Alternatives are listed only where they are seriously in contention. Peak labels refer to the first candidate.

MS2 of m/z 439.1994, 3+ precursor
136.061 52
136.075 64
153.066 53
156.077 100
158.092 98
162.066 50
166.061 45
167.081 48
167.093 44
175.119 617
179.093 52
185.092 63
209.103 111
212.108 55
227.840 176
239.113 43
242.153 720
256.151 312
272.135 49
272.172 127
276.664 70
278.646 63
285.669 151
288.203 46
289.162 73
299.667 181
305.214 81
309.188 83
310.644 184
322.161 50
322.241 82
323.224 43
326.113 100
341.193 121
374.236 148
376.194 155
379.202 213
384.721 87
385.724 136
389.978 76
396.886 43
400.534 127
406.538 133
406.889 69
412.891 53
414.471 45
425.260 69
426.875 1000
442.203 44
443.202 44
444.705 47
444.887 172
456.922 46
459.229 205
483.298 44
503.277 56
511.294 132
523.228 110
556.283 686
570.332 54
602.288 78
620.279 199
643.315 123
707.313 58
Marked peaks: y1 = 175.119; y2 = 289.162; y3 = 376.194; y4 = 523.228; y5 = 620.279; y5(2+) = 310.644; y6 = 707.313; y1-NH3 = 158.092; y2-NH3 = 272.135; y4-CH4SO = 459.229; y5-CH4SO = 556.283; y5-CH4SO(2+) = 278.646; y6-CH4SO = 643.315; b2-H3PO4 = 511.294; b2-H3PO4(2+) = 256.151; b3-H3PO4(2+) = 299.667; prec-H3PO4(3+) = 406.538; whole tag = 305.214
Shortlist:
- [TMTpro]-S[Phospho]HSPM[Oxidation]SNR (confidence 98%)
Chemical formula: C43[13C]7H84N15[15N]2O20PS
Calculated monoisotopic mass: 1314.5712 Da
Error: +3.9 ppm
Explained intensity: 40%
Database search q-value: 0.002
Taxon: Homo sapiens
Observed mass: 1314.576 Da
Order taken from the database: S1-H2

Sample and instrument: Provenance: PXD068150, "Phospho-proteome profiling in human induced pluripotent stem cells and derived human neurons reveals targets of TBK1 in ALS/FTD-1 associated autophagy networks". The sample derives from Homo sapiens. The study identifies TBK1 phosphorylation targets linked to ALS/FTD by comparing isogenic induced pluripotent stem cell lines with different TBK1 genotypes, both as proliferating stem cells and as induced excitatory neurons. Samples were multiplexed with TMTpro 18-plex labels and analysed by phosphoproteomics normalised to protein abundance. Digest: trypsin. The method of fragmentation was HCD.